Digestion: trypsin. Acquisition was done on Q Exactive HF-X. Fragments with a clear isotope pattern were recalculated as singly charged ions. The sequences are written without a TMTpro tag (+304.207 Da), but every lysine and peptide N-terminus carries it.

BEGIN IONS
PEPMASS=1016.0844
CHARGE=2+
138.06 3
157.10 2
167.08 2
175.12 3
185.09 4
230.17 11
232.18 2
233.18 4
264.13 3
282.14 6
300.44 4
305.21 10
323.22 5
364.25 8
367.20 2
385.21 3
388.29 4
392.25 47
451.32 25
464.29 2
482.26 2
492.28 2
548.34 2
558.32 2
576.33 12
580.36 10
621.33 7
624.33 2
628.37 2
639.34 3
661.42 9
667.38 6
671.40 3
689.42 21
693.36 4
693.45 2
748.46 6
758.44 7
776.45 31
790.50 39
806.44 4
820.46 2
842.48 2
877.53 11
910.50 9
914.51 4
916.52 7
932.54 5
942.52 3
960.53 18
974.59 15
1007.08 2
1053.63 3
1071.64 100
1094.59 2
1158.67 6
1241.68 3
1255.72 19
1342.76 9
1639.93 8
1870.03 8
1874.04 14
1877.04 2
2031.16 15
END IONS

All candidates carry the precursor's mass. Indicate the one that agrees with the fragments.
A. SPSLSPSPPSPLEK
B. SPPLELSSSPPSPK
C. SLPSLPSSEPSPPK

Select A (SPSLSPSPPSPLEK). b and y ion matches: 19 for A, 4 for B and 6 for C.

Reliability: 99%
Peaks accounted for: 451.32 y1, 580.36 y2, 693.45 y3, 790.50 y4, 877.53 y5, 974.59 y6, 1071.64 y7, 1158.67 y8, 1255.72 y9, 628.37 y9++, 1342.76 y10, 1639.93 y13, 820.46 y13++, 392.25 b1, 576.33 b3, 689.42 b4, 776.45 b5, 960.53 b7, 1241.68 b10, 1053.63 y7-H2O, 558.32 b3-H2O, 671.40 b4-H2O, 758.44 b5-H2O, 942.52 b7-H2O, 364.25 a1, 548.34 a3, 661.42 a4, 748.46 a5, 932.54 a7, 1007.08 parent-H2O++, 2031.16 parent, 157.10 PS-CO internal, 167.08 PS-H2O internal, 185.09 PS internal, 264.13 PSP-H2O internal, 282.14 PSP internal, 385.21 PSLS internal, 482.26 PSLSP internal, 492.28 PPSPL internal, 621.33 PPSPLE internal, 305.21 cleaved tag